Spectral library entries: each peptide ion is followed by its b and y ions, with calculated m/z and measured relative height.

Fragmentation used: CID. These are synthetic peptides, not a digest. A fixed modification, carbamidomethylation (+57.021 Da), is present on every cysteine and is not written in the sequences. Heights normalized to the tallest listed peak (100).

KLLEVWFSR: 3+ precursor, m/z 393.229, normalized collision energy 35
131.579 1 y2^2+
175.119 2 y1
205.113 16 y3^2+
242.186 2 b2
262.151 20 y2
292.194 6 b5^2+
298.153 56 y4^2+
347.687 5 y5^2+
355.270 6 b3
385.234 85 b6^2+
409.219 100 y3
412.208 1 y6^2+
458.768 19 b7^2+
468.751 2 y7^2+
484.313 26 b4
502.284 1 b8^2+
525.293 2 y8^2+
583.381 56 b5
595.299 23 y4
769.461 9 b6

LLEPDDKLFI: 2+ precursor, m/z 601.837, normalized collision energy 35
227.175 32 b2
279.170 18 y2
356.218 33 b3
392.254 2 y3
424.232 4 y7^2+
453.271 4 b4
462.755 3 b8^2+
488.753 10 y8^2+
536.290 58 b9^2+
545.295 12 y9^2+
568.298 2 b5
635.376 2 y5
683.325 4 b6
811.420 2 b7
847.456 100 y7
924.504 34 b8
976.499 29 y8
1071.572 37 b9

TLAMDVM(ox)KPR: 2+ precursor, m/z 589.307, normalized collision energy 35
175.119 5 y1
215.139 16 b2
272.172 15 y2
286.176 19 b3
323.689 3 y5^2+
381.202 3 y6^2+
400.267 8 y3
417.217 10 b4
446.723 19 y7^2+
482.241 100 y8^2+
532.244 29 b5
538.783 15 y9^2+
547.302 15 y4
631.312 3 b6
646.370 27 y5
761.397 42 y6
778.347 3 b7
892.438 26 y7
906.442 5 b8
963.475 47 y8
1003.495 6 b9

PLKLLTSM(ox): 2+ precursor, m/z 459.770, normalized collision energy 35
166.053 48 y1
211.144 26 b2
226.665 2 b4^2+
253.085 41 y2
283.207 9 b5^2+
333.731 3 b6^2+
339.239 28 b3
354.133 70 y3
354.702 10 y6^2+
377.247 3 b7^2+
411.244 2 y7^2+
452.323 21 b4
467.217 4 y4
565.407 62 b5
580.301 25 y5
666.455 38 b6
708.396 100 y6
753.487 40 b7
821.480 26 y7

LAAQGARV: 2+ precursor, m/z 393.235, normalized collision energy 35
185.128 52 b2
256.166 20 b3
265.656 3 y5^2+
274.187 8 y2
301.174 46 y6^2+
334.696 31 b7^2+
336.693 5 y7^2+
345.224 8 y3
384.224 59 b4
402.246 67 y4
441.246 2 b5
512.283 4 b6
530.305 36 y5
601.342 100 y6
668.384 3 b7
672.379 15 y7

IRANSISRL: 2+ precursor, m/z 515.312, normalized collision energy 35
270.192 2 b2
328.198 2 b6^2+
375.235 2 y3
449.764 24 b8^2+
455.272 1 b4
458.770 100 y8^2+
488.319 4 y4
542.305 1 b5
575.351 1 y5
655.389 4 b6
689.394 1 y6
742.421 2 b7
760.431 10 y7
898.522 2 b8

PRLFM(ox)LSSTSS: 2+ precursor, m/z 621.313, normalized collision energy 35
193.082 11 y2
254.161 13 b2
294.130 7 y3
331.178 1 b5^2+
367.245 6 b3
381.162 10 y4
387.720 6 b6^2+
431.236 23 b7^2+
468.194 21 y5
474.752 25 b8^2+
514.314 21 b4
525.276 59 b9^2+
568.792 100 b10^2+
572.787 1 y10^2+
581.278 27 y6
661.349 45 b5
728.313 10 y7
774.433 79 b6
861.465 69 b7
875.382 3 y8
948.497 48 b8
988.466 7 y9
1049.545 61 b9
1136.577 4 b10

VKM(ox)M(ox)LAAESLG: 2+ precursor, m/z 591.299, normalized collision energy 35
189.123 5 y2
228.171 5 b2
276.155 11 y3
318.166 3 b5^2+
375.206 3 b3
389.204 15 b7^2+
405.198 19 y4
453.725 8 b8^2+
476.235 29 y5
497.241 52 b9^2+
522.241 14 b4
541.765 14 y10^2+
547.272 41 y6
553.783 100 b10^2+
635.326 22 b5
660.356 7 y7
706.363 40 b6
777.400 38 b7
807.392 7 y8
906.442 41 b8
954.427 12 y9
993.474 25 b9

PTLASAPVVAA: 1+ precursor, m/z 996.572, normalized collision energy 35
383.229 14 b4
456.282 38 y5
470.261 4 b5
527.319 9 y6
541.298 34 b6
614.351 5 y7
638.351 6 b7
685.388 4 y8
737.419 27 b8
798.472 5 y9
836.488 100 b9
907.525 86 b10

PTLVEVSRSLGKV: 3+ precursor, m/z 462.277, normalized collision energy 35
199.108 6 b2
303.203 2 y3
312.192 7 b3
330.214 1 y6^2+
373.730 2 y7^2+
411.260 6 b4
416.287 6 y4
423.264 21 y8^2+
441.756 11 b8^2+
485.272 2 b9^2+
487.785 24 y9^2+
503.319 2 y5
537.319 32 y10^2+
540.303 4 b5
541.814 2 b10^2+
570.325 5 b11^2+
593.861 100 y11^2+
634.372 16 b12^2+
644.385 2 y12^2+

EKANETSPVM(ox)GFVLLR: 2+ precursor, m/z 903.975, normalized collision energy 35
288.203 3 y2
329.182 3 b3
401.287 12 y3
443.225 2 b4
500.355 10 y4
524.305 2 y9^2+
572.267 8 b5
580.766 3 b11^2+
647.424 5 y5
654.300 3 b12^2+
673.315 8 b6
682.866 2 y12^2+
703.835 5 b13^2+
704.445 24 y6
739.887 5 y13^2+
760.347 12 b7
775.406 5 y14^2+
816.919 5 b15^2+
839.453 36 y15^2+
851.481 20 y7
857.400 3 b8
950.549 5 y8
956.468 3 b9
1047.602 100 y9
1103.504 7 b10
1134.634 54 y10
1235.682 54 y11
1307.594 3 b12
1364.724 14 y12
1406.662 10 b13
1478.767 19 y13
1519.746 3 b14
1549.804 20 y14
1632.830 10 b15